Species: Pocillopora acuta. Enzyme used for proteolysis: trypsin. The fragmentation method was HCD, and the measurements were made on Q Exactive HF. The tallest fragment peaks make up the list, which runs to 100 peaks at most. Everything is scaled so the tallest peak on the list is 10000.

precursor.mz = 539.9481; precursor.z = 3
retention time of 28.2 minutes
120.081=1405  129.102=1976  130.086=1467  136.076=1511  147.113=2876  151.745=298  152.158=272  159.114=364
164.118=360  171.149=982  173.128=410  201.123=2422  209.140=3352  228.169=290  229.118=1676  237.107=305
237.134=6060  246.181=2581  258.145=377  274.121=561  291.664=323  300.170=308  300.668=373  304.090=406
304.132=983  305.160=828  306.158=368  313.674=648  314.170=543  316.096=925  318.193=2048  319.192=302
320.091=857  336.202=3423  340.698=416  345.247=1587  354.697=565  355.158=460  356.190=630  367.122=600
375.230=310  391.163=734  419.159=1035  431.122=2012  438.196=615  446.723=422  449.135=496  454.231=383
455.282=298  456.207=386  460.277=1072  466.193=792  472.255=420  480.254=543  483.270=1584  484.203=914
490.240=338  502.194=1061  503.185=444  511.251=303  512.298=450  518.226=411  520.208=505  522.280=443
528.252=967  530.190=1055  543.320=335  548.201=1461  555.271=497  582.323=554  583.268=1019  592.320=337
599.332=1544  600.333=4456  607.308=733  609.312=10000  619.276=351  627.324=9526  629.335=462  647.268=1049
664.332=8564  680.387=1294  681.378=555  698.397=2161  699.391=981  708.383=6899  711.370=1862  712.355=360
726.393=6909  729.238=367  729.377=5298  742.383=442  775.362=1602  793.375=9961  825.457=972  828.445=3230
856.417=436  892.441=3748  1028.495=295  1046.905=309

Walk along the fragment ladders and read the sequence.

Given a precursor m/z of 539.9481 and a charge of 3+, the neutral mass equals 1616.822 Da.

y ions: C-terminus first, starting mass water plus a proton (19.018):
y1 147.113: +128.095 = K
y2 246.181: +99.068 = V
y3 345.247: +99.066 = V
y4 460.277: +115.030 = D
y5 607.308: +147.031 = M(+15.99)
y6 664.332: +57.024 = G
y7 793.375: +129.043 = E
y8 892.441: +99.066 = V
From the final y ion to the whole peptide (MH+): 725.39 = residues not identified by this step

b ions read from the N-terminal end; the starting point is a proton (1.007):
b2 237.134: +236.127 = maybe H + V; order not shown
b3 336.202: +99.068 = V
b4 483.270: +147.068 = F
b6 627.324: +144.054 = maybe G + S; order not shown
b7 726.393: +99.069 = V
b8 825.457: +99.064 = V

Putting the steps together: <236.127>VF<144.054>VVEGM(+15.99)DVVK. This is not a full sequence.

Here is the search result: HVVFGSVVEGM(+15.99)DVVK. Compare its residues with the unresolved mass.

236.127 Da is HV, whose residues add up to 236.127.
144.054 Da is GS, whose residues add up to 144.053.
Calculated mass 1616.823 Da; observed 1616.822 Da.

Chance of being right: 99%
What each peak is: 120.081 Imm-F | 129.102 y1-H2O | 130.086 y1-NH3 | 147.113 y1 | 173.128 y3++ | 201.123 int. VE-CO | 209.140 a2 | 228.169 y2-H2O | 229.118 int. VE | 237.134 b2 | 246.181 y2 | 305.160 b6-H2O++ | 314.170 int. DVV | 318.193 b3-H2O | 320.091 int. GM(+15.99)D | 336.202 b3 | 345.247 y3 | 354.697 b7-H2O++ | 419.159 int. GM(+15.99)DV | 446.723 y8++ | 449.135 int. EGM(+15.99)D | 460.277 y4 | 483.270 b4 | 522.280 b5-H2O | 599.332 a6 | 600.333 y6-CH4SO | 607.308 y5 | 609.312 b6-H2O | 627.324 b6 | 664.332 y6 | 698.397 a7 | 708.383 b7-H2O | 726.393 b7 | 729.377 y7-CH4SO | 775.362 y7-H2O | 793.375 y7 | 825.457 b8 | 828.445 y8-CH4SO | 892.441 y8